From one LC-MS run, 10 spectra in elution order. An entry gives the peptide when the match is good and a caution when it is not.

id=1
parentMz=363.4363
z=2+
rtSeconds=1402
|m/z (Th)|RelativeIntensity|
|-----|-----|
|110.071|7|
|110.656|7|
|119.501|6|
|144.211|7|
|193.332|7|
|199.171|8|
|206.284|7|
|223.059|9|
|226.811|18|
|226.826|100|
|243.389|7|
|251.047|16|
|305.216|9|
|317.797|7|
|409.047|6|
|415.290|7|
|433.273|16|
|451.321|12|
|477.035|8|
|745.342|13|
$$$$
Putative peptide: unassigned

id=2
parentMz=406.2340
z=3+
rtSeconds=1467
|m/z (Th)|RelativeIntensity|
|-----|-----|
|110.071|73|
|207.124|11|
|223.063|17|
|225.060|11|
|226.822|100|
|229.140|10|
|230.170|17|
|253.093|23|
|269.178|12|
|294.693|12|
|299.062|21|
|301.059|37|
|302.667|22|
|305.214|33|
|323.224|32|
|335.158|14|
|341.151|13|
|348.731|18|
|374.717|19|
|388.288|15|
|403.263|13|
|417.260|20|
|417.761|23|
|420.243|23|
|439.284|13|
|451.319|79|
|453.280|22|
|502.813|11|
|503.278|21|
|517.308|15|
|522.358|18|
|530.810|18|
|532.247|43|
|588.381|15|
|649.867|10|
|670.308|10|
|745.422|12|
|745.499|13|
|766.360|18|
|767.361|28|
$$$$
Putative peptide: unidentified

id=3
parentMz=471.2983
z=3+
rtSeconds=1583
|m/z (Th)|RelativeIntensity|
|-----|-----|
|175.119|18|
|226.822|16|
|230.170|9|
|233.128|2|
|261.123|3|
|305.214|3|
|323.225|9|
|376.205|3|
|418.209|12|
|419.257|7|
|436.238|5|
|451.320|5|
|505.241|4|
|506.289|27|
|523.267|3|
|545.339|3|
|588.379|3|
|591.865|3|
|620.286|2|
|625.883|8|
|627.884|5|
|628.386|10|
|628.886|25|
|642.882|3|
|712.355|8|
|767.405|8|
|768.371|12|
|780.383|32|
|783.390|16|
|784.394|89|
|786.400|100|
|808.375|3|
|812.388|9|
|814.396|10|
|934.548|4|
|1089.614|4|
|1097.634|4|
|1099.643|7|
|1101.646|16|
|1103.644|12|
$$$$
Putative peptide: unidentified

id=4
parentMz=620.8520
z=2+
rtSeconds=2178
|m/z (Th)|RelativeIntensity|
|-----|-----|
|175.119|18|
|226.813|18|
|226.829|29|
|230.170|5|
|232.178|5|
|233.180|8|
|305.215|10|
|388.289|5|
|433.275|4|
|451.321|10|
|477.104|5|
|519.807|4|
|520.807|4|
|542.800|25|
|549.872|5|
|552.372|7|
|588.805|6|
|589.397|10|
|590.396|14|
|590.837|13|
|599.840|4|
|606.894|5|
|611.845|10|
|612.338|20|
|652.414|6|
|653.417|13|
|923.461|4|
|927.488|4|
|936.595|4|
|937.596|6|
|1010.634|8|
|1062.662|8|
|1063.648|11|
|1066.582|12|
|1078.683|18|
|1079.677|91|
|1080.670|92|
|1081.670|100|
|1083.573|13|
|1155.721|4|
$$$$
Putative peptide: no peptide assigned

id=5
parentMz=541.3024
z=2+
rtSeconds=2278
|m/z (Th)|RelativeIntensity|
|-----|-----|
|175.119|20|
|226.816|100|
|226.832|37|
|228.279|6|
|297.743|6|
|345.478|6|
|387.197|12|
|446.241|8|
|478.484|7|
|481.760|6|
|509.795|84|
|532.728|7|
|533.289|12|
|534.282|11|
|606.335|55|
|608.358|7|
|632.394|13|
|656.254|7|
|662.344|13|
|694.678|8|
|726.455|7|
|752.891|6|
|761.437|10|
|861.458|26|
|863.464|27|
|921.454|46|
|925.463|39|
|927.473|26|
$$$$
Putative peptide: unidentified

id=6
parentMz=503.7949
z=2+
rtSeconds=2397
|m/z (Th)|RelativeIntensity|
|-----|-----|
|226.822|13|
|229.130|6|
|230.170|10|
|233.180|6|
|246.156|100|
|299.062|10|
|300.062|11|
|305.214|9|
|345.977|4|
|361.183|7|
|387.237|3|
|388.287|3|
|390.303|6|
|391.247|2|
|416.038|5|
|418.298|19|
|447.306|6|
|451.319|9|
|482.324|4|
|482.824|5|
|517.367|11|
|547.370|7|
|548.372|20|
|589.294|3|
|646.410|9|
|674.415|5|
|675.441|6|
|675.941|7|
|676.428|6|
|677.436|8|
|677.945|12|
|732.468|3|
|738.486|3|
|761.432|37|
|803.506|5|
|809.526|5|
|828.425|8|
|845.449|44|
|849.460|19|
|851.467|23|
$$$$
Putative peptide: (tmtpro)-LVASGANA
Estimated probability: 80%
Runners-up: something unlisted (20%)
Peaks accounted for: [(305.214, "tag ion"), (390.303, "a1"), (418.298, "b1"), (517.367, "b2"), (589.294, "y7"), (675.441, "b4"), (732.468, "b5"), (803.506, "b6")]

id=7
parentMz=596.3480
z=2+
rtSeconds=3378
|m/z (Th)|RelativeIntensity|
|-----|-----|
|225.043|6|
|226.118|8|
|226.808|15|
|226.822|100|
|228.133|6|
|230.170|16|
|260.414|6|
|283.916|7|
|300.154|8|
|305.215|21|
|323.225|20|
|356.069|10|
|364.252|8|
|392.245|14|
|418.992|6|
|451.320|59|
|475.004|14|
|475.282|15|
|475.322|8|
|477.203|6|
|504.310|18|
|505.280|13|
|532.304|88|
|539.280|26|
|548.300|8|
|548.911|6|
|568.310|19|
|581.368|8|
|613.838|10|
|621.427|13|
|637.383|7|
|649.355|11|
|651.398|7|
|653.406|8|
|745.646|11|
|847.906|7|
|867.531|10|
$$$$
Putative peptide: unidentified

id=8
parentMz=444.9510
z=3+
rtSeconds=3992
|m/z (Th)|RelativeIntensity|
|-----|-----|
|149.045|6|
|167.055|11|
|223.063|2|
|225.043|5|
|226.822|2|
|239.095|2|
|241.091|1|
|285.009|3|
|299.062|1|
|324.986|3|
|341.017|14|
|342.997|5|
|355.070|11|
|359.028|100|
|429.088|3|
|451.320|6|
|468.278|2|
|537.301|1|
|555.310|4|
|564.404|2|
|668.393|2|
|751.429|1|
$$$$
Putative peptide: none found

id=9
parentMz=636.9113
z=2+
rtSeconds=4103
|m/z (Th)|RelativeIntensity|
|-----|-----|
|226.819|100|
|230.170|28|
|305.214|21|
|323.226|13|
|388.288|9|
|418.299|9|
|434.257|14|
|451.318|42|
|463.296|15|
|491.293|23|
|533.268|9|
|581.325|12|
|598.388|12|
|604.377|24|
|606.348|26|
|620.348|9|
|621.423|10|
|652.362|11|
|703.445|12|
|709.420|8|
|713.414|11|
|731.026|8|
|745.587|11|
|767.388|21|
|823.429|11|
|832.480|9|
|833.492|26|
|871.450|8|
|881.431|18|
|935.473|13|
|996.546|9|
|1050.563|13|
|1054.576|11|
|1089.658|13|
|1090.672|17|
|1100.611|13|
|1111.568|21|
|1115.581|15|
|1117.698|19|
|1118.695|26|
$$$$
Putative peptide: none found

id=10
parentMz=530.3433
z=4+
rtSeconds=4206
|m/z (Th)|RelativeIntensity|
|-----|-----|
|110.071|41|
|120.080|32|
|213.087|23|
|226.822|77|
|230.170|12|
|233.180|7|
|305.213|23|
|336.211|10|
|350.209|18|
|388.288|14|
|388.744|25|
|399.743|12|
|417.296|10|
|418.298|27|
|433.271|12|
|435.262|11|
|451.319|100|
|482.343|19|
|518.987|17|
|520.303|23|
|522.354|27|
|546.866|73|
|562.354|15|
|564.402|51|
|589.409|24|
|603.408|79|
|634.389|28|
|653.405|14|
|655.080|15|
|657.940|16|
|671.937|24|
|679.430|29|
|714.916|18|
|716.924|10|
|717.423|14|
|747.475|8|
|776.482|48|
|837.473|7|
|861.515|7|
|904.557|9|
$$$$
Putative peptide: (tmtpro)-ILK(tmtpro)ELHPDIK(tmtpro)
Estimated probability: 98%
Runners-up: none close
Peaks accounted for: [(110.071, "immonium H"), (213.087, "internal PD"), (305.213, "tag ion"), (388.744, "y4++"), (418.298, "b1"), (451.319, "y1"), (482.343, "b3++"), (518.987, "b8+++"), (546.866, "b4++"), (562.354, "internal K(tmtpro)E"), (564.402, "y2"), (603.408, "b5++"), (671.937, "b6++"), (679.430, "y3"), (776.482, "y4")]

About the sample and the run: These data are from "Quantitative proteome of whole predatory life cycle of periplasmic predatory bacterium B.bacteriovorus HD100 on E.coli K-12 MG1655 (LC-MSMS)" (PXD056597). The sample was taken from Bdellovibrio bacteriovorus HD100. Sample conditions: strain: HD100 and K-12 MG1655; material: cell pellet; genotype: wild type; medium: Ca/HEPES buffer. Digestion of the proteins employed trypsin. The peptides were measured on Orbitrap Fusion Lumos.